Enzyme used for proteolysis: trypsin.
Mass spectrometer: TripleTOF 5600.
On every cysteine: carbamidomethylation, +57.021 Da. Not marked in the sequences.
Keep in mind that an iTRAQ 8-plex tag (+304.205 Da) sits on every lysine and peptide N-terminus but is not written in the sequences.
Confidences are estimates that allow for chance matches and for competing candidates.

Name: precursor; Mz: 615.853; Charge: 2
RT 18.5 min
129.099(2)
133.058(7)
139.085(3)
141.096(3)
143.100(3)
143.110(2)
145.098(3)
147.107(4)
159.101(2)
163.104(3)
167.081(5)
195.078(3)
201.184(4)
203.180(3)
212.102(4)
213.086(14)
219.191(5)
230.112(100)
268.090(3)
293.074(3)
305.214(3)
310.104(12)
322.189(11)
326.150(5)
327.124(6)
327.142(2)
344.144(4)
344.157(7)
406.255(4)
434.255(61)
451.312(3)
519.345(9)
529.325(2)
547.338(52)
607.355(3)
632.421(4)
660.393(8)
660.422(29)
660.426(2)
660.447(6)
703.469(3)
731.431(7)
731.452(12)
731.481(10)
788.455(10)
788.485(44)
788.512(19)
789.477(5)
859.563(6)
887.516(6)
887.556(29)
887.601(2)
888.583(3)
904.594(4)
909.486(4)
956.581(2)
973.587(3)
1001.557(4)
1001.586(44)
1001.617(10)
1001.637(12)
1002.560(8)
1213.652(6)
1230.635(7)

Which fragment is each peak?
y2	230.112
b1	434.255
b2	547.338
b5	788.485
b7	1001.586
b3	660.422
b6	887.556
y2-17	213.086
b4	731.452
a2	519.345
y3	344.157
y1	133.058
y3-17	327.124
a3	632.421
a1	406.255
y2-18	212.102
tag ion	305.214
a4	703.469
b2-18	529.325

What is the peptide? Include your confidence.
EIIAGVNPN - confident, 99%

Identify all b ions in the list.
b1, b2, b3, b4, b5, b6 and b7.